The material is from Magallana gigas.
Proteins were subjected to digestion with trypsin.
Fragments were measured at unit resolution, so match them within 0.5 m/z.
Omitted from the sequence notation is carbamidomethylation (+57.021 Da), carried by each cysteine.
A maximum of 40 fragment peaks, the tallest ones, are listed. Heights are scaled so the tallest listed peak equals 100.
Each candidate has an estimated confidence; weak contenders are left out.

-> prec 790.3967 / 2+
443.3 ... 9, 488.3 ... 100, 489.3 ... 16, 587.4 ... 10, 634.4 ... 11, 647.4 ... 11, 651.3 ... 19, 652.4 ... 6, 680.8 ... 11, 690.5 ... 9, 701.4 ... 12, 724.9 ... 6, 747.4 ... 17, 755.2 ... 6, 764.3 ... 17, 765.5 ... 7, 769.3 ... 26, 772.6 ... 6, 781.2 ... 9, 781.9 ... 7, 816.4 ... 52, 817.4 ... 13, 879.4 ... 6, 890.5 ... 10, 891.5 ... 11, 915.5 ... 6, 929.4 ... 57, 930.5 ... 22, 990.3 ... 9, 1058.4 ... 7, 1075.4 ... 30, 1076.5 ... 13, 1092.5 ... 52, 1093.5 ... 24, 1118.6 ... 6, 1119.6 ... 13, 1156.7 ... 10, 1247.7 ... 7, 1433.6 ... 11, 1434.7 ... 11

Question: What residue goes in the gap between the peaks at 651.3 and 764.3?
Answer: The gap amounts to 113.0; the matching residue is leucine or isoleucine (L/I) at residue mass 113.1.

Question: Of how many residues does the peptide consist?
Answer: 13 amino acid residues.

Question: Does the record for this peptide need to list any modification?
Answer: No modifications to list.

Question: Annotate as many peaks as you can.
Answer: 488.3 is y4 | 929.4 is y8 | 1092.5 is b9 | 816.4 is y7 | 1075.4 is b9-NH3 | 1093.5 is b9 isotope | 930.5 is y8 isotope | 651.3 is b5 | 764.3 is b6 | 747.4 is b6-NH3 | 489.3 is y4 isotope | 1076.5 is b9-NH3 isotope | 817.4 is y7 isotope | 701.4 is y6 | 1434.7 is b12 isotope | 1433.6 is b12 | 634.4 is b5-NH3 or y11-H2O++ | 1156.7 is y10 | 587.4 is y5 | 781.2 is parent-H2O++ | 879.4 is b7 | 724.9 is y12++ | 652.4 is b5 isotope

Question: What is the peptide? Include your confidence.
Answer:
1. MYENLIDNVPMLK (near certain, 99%)

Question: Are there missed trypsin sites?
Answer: The peptide contains none.

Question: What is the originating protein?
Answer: cAMP-dependent protein kinase type II regulatory subunit (CGI_10014742, K1R158), residues 261 to 273 (not unique: other genes encoding it, 3).

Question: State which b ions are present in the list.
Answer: b5, b6, b7, b9 and b12.